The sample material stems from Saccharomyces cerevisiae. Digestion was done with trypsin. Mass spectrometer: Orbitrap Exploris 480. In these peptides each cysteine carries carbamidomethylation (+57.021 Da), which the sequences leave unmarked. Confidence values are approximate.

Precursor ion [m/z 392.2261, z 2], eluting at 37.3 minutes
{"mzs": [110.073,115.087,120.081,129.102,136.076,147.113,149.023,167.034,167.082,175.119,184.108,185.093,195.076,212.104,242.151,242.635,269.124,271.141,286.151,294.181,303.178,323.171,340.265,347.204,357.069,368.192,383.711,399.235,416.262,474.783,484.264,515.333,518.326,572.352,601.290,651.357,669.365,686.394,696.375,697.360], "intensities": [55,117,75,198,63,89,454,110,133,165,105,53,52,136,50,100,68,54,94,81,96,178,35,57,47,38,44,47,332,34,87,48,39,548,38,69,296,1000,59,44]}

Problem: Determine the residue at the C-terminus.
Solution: R, arginine.

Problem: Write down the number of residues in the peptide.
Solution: 7 amino acid residues.

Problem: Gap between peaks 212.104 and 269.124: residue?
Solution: Taking the difference yields 57.020, in agreement with glycine (G), residue mass 57.021.

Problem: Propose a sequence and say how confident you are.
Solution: PNGVIQR
ID confidence: very high, 99%
Runners-up: -

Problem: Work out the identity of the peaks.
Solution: y1 = 175.119; y2 = 303.178; y3 = 416.262; y4 = 515.333; y5 = 572.352; y6 = 686.394; b2 = 212.104; b3 = 269.124; b4 = 368.192; y2-NH3 = 286.151; y3-NH3 = 399.235; y6-NH3 = 669.365; b2-NH3 = 195.076; a2 = 184.108; precursor-NH3 2+ = 383.711; internal IQ = 242.151; internal NGV = 271.141

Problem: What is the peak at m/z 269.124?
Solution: Peak at m/z 269.124, assigned b3: the first 3 residues (PNG), charge 1+.

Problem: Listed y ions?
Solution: y1, y2, y3, y4, y5 and y6.

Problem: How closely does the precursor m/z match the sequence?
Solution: Since the calculated m/z is 392.2272, the error works out to -2.9 ppm.

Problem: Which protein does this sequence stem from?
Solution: Small ribosomal subunit protein bS1m (MRP51, Q02950), residues 218 to 224.